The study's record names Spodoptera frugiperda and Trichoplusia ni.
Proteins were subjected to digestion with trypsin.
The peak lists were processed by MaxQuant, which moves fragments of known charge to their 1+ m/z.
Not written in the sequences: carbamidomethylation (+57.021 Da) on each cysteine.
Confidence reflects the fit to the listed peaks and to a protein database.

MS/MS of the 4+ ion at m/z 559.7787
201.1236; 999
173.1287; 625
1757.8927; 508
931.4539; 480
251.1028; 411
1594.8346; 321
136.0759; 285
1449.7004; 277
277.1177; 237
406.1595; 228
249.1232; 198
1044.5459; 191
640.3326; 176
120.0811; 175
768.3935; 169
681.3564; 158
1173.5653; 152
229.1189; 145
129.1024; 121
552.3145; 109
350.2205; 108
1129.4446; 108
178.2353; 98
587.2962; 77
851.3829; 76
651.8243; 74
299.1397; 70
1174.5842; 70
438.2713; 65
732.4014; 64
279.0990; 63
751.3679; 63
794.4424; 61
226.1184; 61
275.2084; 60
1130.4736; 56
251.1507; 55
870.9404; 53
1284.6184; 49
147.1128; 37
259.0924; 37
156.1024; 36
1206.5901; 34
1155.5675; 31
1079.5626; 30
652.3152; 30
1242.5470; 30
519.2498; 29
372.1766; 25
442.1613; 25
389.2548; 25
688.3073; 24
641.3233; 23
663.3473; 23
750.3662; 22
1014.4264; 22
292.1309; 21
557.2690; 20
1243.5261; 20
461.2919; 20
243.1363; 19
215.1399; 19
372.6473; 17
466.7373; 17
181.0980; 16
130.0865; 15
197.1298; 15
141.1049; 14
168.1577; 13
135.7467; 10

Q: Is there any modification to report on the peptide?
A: Yes (deamidation on N9).

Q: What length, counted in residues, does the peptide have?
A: Its length is 18 residues.

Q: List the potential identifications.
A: SLDYYMLRN[+0.9840]GDLLEYNKK (0.95)

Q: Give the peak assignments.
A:
b2	201.1236
a2	173.1287
y14	1757.8927
int(DY-CO)	251.1028
y13	1594.8346
imm Y	136.0759
y5	681.3564
int(LD)	229.1189
y1-H2O	129.1024
y4	552.3145
y12 2+	732.4014
int(DY)	279.0990
y6	794.4424
y2	275.2084
y14-NH3 2+	870.9404
y1	147.1128
y9	1079.5626
int(DYY)	442.1613
y3	389.2548
y5-H2O	663.3473
int(LE)	243.1363
int(LE-CO)	215.1399
y1-NH3	130.0865

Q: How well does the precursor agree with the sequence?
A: That is an error of -1.1 ppm, since the calculated m/z is 559.7793.

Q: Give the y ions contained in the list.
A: y1, y2, y3, y4, y5, y6, y9, y12, y13 and y14.